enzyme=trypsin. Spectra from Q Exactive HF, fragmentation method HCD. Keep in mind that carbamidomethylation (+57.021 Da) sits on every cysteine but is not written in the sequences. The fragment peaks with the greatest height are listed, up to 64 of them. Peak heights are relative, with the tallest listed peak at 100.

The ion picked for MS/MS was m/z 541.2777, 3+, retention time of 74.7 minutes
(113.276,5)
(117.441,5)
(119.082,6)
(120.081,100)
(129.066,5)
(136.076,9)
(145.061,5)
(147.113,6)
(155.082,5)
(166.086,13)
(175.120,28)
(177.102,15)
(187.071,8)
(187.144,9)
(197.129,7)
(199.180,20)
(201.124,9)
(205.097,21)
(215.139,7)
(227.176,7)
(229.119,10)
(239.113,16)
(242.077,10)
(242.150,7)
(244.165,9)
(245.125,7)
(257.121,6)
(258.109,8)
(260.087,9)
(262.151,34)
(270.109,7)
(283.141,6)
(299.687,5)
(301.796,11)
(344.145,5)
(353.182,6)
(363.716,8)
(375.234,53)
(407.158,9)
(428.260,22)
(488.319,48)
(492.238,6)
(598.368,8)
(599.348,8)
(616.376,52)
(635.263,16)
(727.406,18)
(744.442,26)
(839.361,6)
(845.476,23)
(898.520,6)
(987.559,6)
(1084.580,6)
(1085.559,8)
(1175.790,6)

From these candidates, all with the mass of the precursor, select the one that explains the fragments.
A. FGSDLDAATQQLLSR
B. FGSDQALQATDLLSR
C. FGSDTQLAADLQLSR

Candidate A. Matched fragment ions of the b and y series: 11 for A, 6 for B and 6 for C.

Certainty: near certain
Peaks accounted for: imm(F) = 120.081 | GS internal = 145.061 | y1 = 175.120 | a2 = 177.102 | DA internal = 187.071 | LL-CO internal = 199.180 | LS internal = 201.124 | b2 = 205.097 | LL internal = 227.176 | DL internal = 229.119 | GSD-H2O internal = 242.077 | QL internal = 242.150 | y2-NH3 = 245.125 | DAA internal = 258.109 | GSD internal = 260.087 | y2 = 262.151 | y5-H2O++ = 299.687 | DLD internal = 344.145 | y6-H2O++ = 363.716 | y3 = 375.234 | b4 = 407.158 | y4 = 488.319 | y5-H2O = 598.368 | y5-NH3 = 599.348 | y5 = 616.376 | b6 = 635.263 | y6-NH3 = 727.406 | y6 = 744.442 | y7 = 845.476 | y8-H2O = 898.520 | y9 = 987.559 | y10-H2O = 1084.580 | y10-NH3 = 1085.559